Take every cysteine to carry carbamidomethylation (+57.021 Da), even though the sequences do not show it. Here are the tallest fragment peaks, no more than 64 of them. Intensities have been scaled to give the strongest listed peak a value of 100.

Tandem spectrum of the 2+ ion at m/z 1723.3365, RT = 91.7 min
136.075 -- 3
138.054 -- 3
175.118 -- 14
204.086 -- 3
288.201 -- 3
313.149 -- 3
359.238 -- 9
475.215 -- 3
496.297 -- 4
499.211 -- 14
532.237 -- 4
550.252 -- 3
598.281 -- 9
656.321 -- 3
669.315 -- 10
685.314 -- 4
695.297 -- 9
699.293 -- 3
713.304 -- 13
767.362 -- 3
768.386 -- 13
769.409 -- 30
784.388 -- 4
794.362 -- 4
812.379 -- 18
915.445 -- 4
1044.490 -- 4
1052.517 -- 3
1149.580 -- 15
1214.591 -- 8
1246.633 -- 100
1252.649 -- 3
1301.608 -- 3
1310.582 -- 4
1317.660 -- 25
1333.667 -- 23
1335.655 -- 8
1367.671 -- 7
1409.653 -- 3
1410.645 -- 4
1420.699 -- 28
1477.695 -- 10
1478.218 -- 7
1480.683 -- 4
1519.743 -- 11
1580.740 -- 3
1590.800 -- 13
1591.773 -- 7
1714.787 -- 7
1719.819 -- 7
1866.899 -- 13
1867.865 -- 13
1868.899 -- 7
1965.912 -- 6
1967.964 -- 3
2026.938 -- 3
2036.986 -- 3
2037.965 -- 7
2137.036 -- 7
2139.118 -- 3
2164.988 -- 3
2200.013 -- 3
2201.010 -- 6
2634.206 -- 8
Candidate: SYIEGYVPSQADVAVFEAVSSPPPADLCHALR
Probability correct: 99%
Next best: none in contention
Molecular formula: C154H233N39O49S | Precursor error: -2.2 ppm | Intensity explained: 73% | Bond coverage: 21 of 31 | From protein: Elongation factor 1-beta (EEF1B2, P24534) | Protein positions: 23-54 | Neutral mass: 3444.658 Da | Residues whose order the peaks leave open: S1-G5, P8-D12, P24-D26
Marked peaks: 175.118 is y1, 288.201 is y2, 359.238 is y3, 496.297 is y4, 656.321 is y5, 769.409 is y6, 1052.517 is y9, 1149.580 is y10, 1246.633 is y11, 1333.667 is y12, 1420.699 is y13, 1519.743 is y14, 1590.800 is y15, 1719.819 is y16, 1866.899 is y17, 2036.986 is y19, 1317.660 is y25++, 550.252 is b5, 713.304 is b6, 812.379 is b7, 1310.582 is b12, 1409.653 is b13, 1480.683 is b14, 2200.013 is b21, 475.215 is b4-H2O, 532.237 is b5-H2O, 695.297 is b6-H2O, 794.362 is b7-H2O, 685.314 is a6, 784.388 is a7, 1714.787 is precursor-NH3++, 313.149 is int PSQ, 499.211 is int PSQAD, 598.281 is int PSQADV, 136.075 is immonium Y, 1410.645 is b13 isotope, 2201.010 is b21 isotope

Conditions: Species of origin: Homo sapiens. Recorded for this sample: extract: whole proteome; method: triplex SILAC (light/medium/heavy), basic reversed-phase fractionation, Q Exactive; silac mix: light lenalidomide 1 uM, medium lenalidomide 10 uM, heavy DMSO; fraction: 13. The digest was prepared with trypsin. For these spectra the fragmentation method was HCD.